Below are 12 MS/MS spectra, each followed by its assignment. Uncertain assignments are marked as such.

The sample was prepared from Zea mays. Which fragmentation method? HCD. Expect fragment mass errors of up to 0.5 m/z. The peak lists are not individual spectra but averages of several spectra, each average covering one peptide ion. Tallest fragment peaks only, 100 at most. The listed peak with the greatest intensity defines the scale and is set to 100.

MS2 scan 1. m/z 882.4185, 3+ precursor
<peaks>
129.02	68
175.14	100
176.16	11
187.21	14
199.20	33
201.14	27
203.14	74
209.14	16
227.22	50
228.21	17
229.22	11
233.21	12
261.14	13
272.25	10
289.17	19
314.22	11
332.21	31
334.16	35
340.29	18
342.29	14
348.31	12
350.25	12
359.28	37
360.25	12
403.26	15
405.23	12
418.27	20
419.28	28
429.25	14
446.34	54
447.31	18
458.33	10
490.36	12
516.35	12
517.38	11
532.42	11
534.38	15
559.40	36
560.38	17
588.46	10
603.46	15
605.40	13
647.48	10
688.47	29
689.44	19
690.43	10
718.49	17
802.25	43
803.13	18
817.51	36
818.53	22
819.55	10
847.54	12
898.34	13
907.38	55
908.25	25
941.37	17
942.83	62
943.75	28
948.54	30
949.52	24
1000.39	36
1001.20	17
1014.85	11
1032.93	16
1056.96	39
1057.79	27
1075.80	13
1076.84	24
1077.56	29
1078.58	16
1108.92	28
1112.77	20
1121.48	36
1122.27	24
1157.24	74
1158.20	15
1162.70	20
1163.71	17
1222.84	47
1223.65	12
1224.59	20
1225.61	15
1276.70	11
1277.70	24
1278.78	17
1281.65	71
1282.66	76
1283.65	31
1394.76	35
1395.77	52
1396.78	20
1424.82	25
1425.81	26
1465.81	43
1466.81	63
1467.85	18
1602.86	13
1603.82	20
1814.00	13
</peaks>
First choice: AMMAELDAPLHALGFEMEELSPSR 99%
Marked peaks: 175.14 -> y1, 203.14 -> b2, 334.16 -> b3, 342.29 -> y3-NH3, 359.28 -> y3, 360.25 -> y3 isotope, 405.23 -> b4, 429.25 -> y4-NH3, 446.34 -> y4, 447.31 -> y4 isotope, 516.35 -> b5-H2O, 534.38 -> b5, 559.40 -> y5, 560.38 -> y5 isotope, 647.48 -> b6, 688.47 -> y6, 802.25 -> y14++, 817.51 -> y7, 818.53 -> y7 isotope, 907.38 -> y16++, 942.83 -> y17++, 948.54 -> y8, 1000.39 -> y18++, 1056.96 -> y19++, 1077.56 -> y9, 1078.58 -> y9 isotope, 1121.48 -> y20++, 1162.70 -> b11-H2O, 1163.71 -> b11-H2O isotope, 1224.59 -> y10, 1225.61 -> y10 isotope, 1281.65 -> y11, 1394.76 -> y12, 1465.81 -> y13, 1602.86 -> y14

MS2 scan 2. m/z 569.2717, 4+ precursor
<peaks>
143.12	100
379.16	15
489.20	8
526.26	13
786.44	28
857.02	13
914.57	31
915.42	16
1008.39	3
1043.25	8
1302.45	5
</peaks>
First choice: AVEFDDYC[Carbamidomethyl]HSHQPPIAFIK 60%; or something else 40%
Marked peaks: 143.12 -> a2, 526.26 -> y9++, 857.02 -> y14++, 914.57 -> y15++, 1008.39 -> b17++

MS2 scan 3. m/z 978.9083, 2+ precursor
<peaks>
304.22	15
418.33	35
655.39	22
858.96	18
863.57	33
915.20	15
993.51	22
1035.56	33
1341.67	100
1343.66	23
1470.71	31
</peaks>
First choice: ELEDEGYSGDEWEDRK 60%; or something else 40%
Marked peaks: 418.33 -> y3, 655.39 -> b6-H2O, 1341.67 -> y11, 1470.71 -> y12

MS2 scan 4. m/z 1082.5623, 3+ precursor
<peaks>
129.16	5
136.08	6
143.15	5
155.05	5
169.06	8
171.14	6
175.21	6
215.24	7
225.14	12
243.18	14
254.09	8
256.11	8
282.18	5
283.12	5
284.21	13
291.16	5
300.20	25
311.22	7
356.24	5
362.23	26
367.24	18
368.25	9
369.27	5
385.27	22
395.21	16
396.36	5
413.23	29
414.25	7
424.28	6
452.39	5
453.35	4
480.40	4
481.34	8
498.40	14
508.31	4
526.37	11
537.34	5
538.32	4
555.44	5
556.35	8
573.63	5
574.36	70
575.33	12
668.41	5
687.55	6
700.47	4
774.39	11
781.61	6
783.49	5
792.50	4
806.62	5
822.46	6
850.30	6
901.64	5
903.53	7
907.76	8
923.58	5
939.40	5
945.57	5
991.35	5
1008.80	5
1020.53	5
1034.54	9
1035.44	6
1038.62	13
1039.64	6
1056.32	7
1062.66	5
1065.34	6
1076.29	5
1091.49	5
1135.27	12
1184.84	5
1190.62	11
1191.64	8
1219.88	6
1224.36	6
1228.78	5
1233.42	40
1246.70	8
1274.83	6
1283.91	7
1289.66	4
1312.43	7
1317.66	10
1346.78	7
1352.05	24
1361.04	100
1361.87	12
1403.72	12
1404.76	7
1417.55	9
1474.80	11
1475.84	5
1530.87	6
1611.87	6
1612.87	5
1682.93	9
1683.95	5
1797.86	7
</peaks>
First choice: ELGLLPGTPVGTSLIDAHAGGVGVMESIPDAGSK 99%
Marked peaks: 129.16 -> y1-H2O, 215.24 -> a2, 225.14 -> b2-H2O, 243.18 -> b2, 282.18 -> b3-H2O, 291.16 -> y3, 300.20 -> b3, 362.23 -> y4, 385.27 -> a4, 395.21 -> b4-H2O, 396.36 -> b4-H2O isotope, 413.23 -> b4, 414.25 -> b4 isotope, 452.39 -> y9++, 498.40 -> a5, 508.31 -> b5-H2O, 526.37 -> b5, 556.35 -> y6-H2O, 574.36 -> y6, 575.33 -> y6 isotope, 687.55 -> y7, 774.39 -> y8, 781.61 -> b8, 806.62 -> y17++, 903.53 -> y9, 907.76 -> y29+++, 1034.54 -> y10, 1035.44 -> y10 isotope, 1135.27 -> y24++, 1184.84 -> y25++, 1190.62 -> y12, 1191.64 -> y12 isotope, 1233.42 -> y26++, 1283.91 -> y27++, 1289.66 -> y13, 1312.43 -> y28++, 1346.78 -> y14, 1361.04 -> y29++, 1403.72 -> y15, 1404.76 -> y15 isotope, 1417.55 -> y30++, 1474.80 -> y16, 1475.84 -> y16 isotope, 1611.87 -> y17, 1612.87 -> y17 isotope, 1682.93 -> y18, 1683.95 -> y18 isotope, 1797.86 -> y19

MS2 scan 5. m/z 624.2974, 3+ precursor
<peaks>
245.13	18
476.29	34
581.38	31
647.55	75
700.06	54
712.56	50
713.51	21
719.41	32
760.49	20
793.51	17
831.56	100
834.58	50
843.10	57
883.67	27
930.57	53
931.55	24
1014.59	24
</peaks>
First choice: DANEESGHTVLANGTIDK 90%
Marked peaks: 245.13 -> y2-NH3, 476.29 -> y4, 647.55 -> y6, 831.56 -> y8, 843.10 -> y16++, 930.57 -> y9, 931.55 -> y9 isotope, 1014.59 -> y10-NH3

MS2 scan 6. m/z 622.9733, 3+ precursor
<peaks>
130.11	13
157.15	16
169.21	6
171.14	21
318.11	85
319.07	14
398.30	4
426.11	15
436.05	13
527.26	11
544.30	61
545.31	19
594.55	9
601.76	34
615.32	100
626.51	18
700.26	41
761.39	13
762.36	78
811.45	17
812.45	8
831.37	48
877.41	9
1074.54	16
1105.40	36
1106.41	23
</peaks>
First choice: DGGSHVFEYLM[Oxidation]ALLNGK 90%
Marked peaks: 130.11 -> y1-NH3, 318.11 -> y3, 426.11 -> a5, 436.05 -> b5-H2O, 527.26 -> y5-NH3, 544.30 -> y5, 545.31 -> y5 isotope, 615.32 -> y6, 626.51 -> b11++, 700.26 -> b7, 762.36 -> y7, 1105.40 -> b10, 1106.41 -> b10 isotope

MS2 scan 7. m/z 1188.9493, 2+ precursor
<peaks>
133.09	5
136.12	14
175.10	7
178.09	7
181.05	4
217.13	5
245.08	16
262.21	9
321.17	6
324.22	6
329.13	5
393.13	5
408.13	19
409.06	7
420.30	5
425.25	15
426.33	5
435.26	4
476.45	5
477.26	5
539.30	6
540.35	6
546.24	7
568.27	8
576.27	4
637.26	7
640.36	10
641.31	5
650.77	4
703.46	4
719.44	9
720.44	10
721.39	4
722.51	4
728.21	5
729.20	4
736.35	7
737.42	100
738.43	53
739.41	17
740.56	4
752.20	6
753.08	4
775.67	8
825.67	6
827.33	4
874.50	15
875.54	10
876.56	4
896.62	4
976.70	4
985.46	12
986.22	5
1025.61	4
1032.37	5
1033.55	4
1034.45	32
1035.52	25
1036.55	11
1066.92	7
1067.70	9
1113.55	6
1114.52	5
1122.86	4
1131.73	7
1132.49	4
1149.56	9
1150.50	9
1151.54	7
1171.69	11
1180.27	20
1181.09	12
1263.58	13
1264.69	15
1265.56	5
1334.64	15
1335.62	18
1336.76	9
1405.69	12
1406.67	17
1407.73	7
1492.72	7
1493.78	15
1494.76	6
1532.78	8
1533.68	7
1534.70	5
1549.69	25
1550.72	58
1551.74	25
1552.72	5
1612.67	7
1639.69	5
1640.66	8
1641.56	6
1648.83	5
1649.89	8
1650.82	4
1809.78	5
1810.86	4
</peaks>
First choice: DEYC[Carbamidomethyl]C[Carbamidomethyl]VGSAAN[Deamidated]DC[Carbamidomethyl]HPTNYSR 80%; or DEYC[Carbamidomethyl]C[Carbamidomethyl]VGSAANDC[Carbamidomethyl]HPTN[Deamidated]YSR 15%
Too few site-determining ions to place the modification firmly.
Marked peaks (first sequence): 136.12 -> immonium Y, 175.10 -> y1, 217.13 -> a2, 245.08 -> b2, 262.21 -> y2, 408.13 -> b3, 409.06 -> b3 isotope, 425.25 -> y3, 426.33 -> y3 isotope, 539.30 -> y4, 568.27 -> b4, 640.36 -> y5, 641.31 -> y5 isotope, 719.44 -> y6-H2O, 720.44 -> y6-NH3, 721.39 -> y6-NH3 isotope, 728.21 -> b5, 737.42 -> y6, 738.43 -> y6 isotope, 827.33 -> b6, 874.50 -> y7, 875.54 -> y7 isotope, 985.46 -> y17++, 1034.45 -> y8, 1035.52 -> y8 isotope, 1113.55 -> b10, 1149.56 -> y9, 1180.27 -> prec-H2O++, 1264.69 -> y10, 1265.56 -> y10 isotope, 1335.62 -> y11, 1336.76 -> y11 isotope, 1406.67 -> y12, 1407.73 -> y12 isotope, 1493.78 -> y13, 1494.76 -> y13 isotope, 1532.78 -> y14-H2O, 1550.72 -> y14, 1551.74 -> y14 isotope, 1612.67 -> a14, 1640.66 -> b14, 1641.56 -> b14 isotope, 1649.89 -> y15, 1650.82 -> y15 isotope, 1809.78 -> y16, 1810.86 -> y16 isotope

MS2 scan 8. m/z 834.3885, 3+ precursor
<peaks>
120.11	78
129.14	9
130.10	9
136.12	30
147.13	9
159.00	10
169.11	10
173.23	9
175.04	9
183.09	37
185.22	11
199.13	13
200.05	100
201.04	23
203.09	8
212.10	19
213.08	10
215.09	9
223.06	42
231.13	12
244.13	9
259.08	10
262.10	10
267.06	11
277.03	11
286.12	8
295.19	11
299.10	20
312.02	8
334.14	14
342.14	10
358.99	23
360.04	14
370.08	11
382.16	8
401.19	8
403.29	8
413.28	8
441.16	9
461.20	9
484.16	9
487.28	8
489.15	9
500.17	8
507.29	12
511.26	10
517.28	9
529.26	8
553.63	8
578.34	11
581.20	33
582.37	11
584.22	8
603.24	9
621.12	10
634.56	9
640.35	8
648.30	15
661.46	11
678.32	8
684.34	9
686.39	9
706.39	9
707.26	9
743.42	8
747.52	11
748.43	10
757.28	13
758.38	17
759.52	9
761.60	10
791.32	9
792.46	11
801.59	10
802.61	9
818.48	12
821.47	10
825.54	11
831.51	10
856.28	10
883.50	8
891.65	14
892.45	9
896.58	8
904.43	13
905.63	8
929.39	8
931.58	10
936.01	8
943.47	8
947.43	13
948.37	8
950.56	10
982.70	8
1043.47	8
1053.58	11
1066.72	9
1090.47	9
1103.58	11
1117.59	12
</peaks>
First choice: AQVTEEM[Oxidation]VDAFM[Oxidation]AVRPLPNM[Oxidation]FG 99%
Marked peaks: 120.11 -> immonium F, 183.09 -> b2-NH3, 200.05 -> b2, 223.06 -> y2, 299.10 -> b3, 370.08 -> y3, 382.16 -> b4-H2O, 484.16 -> y4, 529.26 -> b5, 581.20 -> y5, 582.37 -> y5 isotope, 706.39 -> y12++, 791.32 -> y7, 904.43 -> b8 or b16++, 929.39 -> y8-H2O, 947.43 -> y8, 948.37 -> y8 isotope, 1066.72 -> b19++, 1090.47 -> b10, 1117.59 -> y10

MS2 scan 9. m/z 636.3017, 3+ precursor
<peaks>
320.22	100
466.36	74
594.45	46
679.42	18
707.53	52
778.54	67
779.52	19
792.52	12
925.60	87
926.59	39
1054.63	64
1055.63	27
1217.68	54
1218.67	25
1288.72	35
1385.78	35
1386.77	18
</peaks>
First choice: DFGAMPAYEFALQHPGR 99%
Marked peaks: 320.22 -> b3, 466.36 -> y4, 594.45 -> y5, 707.53 -> y6, 778.54 -> y7, 779.52 -> y7 isotope, 925.60 -> y8, 926.59 -> y8 isotope, 1054.63 -> y9, 1055.63 -> y9 isotope, 1217.68 -> y10, 1218.67 -> y10 isotope, 1288.72 -> y11, 1385.78 -> y12, 1386.77 -> y12 isotope

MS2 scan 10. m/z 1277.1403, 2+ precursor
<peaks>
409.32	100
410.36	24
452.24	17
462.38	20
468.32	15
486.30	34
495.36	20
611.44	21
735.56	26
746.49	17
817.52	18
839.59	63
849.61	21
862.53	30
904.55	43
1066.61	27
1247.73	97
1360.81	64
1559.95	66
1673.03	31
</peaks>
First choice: APYPASFM[Oxidation]LAQLTGSYAFVLFDK 90%
Marked peaks: 409.32 -> y3, 410.36 -> y3 isotope, 839.59 -> y7, 1247.73 -> y11, 1360.81 -> y12, 1559.95 -> y14, 1673.03 -> y15

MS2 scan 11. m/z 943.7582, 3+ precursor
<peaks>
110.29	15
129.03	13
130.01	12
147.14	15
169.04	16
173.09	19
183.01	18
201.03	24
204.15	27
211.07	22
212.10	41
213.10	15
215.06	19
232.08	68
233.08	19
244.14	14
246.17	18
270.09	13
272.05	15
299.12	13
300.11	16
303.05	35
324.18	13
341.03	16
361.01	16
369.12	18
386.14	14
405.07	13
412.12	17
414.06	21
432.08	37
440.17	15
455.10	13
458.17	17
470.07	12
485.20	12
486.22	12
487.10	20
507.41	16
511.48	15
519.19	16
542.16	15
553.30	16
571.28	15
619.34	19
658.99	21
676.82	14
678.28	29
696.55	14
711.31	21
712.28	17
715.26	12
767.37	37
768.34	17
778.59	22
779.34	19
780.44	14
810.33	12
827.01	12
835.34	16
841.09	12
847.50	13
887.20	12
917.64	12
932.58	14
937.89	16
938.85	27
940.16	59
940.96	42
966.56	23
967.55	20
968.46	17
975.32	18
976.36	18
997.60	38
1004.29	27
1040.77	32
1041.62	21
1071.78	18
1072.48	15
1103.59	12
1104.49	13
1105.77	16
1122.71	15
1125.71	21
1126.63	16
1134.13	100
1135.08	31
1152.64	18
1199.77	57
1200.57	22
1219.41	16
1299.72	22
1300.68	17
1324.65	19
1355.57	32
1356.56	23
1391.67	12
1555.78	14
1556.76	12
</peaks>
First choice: AC[Carbamidomethyl]AEMGESNPIISIHDQ[Deamidated]GAGGNC[Carbamidomethyl]NVVK 55%; or AC[Carbamidomethyl]AEMGESN[Deamidated]PIISIHDQGAGGNC[Carbamidomethyl]NVVK 35%; or AC[Carbamidomethyl]AEMGESNPIISIHDQGAGGN[Deamidated]C[Carbamidomethyl]NVVK 5%
Too few site-determining ions to place the modification firmly.
Marked peaks (first sequence): 129.03 -> y1-H2O, 147.14 -> y1, 232.08 -> b2, 246.17 -> y2, 303.05 -> b3, 414.06 -> b4-H2O, 432.08 -> b4, 619.34 -> y5, 715.26 -> y6-H2O, 835.34 -> y16++, 847.50 -> y8, 937.89 -> prec-H2O+++, 940.16 -> y18++, 975.32 -> y10, 997.60 -> y19++, 1040.77 -> y20++, 1104.49 -> y11, 1105.77 -> y21++ or b22++, 1134.13 -> y22++, 1199.77 -> y23++, 1219.41 -> y12, 1299.72 -> y25++

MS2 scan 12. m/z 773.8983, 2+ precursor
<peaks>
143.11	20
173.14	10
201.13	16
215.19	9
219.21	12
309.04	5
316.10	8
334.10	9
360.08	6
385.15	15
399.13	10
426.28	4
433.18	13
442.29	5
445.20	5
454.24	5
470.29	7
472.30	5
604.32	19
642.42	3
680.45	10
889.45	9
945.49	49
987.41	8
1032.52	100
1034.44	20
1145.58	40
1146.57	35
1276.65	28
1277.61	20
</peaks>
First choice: AAQMLSGIDLDSGIR 90%
Marked peaks: 143.11 -> b2, 385.15 -> b4-NH3, 445.20 -> y8++, 945.49 -> y9, 1032.52 -> y10, 1145.58 -> y11, 1146.57 -> y11 isotope, 1276.65 -> y12, 1277.61 -> y12 isotope